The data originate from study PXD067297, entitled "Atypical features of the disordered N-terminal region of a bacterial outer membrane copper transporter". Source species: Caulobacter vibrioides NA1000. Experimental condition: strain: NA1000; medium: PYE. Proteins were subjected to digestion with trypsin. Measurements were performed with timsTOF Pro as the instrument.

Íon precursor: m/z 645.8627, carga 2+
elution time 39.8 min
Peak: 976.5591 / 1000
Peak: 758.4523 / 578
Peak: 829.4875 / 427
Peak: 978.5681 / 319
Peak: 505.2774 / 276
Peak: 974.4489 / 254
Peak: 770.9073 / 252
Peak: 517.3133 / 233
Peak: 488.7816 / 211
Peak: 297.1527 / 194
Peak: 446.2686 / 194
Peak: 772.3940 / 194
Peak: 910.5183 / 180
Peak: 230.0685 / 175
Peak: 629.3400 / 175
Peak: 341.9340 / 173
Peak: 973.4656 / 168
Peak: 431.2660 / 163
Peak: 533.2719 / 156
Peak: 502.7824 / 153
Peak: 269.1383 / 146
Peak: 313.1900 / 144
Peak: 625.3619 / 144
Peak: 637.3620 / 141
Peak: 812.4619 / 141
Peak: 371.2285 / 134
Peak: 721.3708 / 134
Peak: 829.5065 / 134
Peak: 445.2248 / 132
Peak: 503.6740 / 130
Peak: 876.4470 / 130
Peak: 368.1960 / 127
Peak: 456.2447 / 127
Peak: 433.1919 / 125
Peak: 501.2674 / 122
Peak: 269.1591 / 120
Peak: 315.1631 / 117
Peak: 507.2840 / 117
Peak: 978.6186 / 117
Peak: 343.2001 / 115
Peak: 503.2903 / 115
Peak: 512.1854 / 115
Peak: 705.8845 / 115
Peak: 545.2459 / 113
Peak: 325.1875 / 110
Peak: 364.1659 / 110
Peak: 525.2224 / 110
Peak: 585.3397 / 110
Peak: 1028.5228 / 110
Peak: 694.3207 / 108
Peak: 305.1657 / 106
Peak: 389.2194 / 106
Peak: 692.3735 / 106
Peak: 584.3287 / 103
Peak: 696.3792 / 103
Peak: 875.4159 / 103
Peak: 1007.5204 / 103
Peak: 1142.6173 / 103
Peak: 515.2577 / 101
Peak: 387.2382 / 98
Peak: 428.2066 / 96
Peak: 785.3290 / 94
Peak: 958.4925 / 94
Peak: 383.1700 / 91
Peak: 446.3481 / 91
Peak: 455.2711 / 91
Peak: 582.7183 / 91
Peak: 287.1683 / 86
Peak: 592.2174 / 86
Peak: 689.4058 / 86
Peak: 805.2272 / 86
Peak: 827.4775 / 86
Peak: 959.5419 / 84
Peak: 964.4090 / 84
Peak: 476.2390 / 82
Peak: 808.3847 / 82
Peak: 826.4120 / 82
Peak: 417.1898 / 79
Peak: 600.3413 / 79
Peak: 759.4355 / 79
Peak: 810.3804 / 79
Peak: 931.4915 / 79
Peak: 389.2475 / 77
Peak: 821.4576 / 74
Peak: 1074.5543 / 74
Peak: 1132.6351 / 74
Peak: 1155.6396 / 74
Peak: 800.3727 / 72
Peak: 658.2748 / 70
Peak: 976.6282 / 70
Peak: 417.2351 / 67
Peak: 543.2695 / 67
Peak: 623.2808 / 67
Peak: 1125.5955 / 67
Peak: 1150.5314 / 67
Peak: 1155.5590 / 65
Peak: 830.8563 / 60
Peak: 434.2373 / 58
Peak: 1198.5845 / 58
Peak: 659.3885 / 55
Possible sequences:
- GTGVFALQAGLTR | 99%
Elemental formula: C57H95N17O17 | Error: +1.3 ppm | Cleavages seen: 7 of 12 | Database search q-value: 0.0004 | Source protein: N-acetylmuramoyl-L-alanine amidase (CCNA_02650, A0A0H3CAA9) | Taxon: Caulobacter vibrioides | Peptide ends: one end was not made by the enzyme | Order not shown by the fragments: G1-T2, G3-V4, L7-Q8, L11-R13
Fragment matches: 287.17 -> a4, 297.15 -> b4-H2O, 315.16 -> b4, 389.25 -> y3, 431.27 -> int(VFAL), 446.27 -> y4, 488.78 -> y9^2, 505.28 -> a6, 515.26 -> b6-H2O, 517.31 -> y5, 533.27 -> b6, 758.45 -> y7, 812.46 -> y8-NH3, 829.49 -> y8, 959.54 -> y9-NH3, 976.56 -> y9, 1132.64 -> y11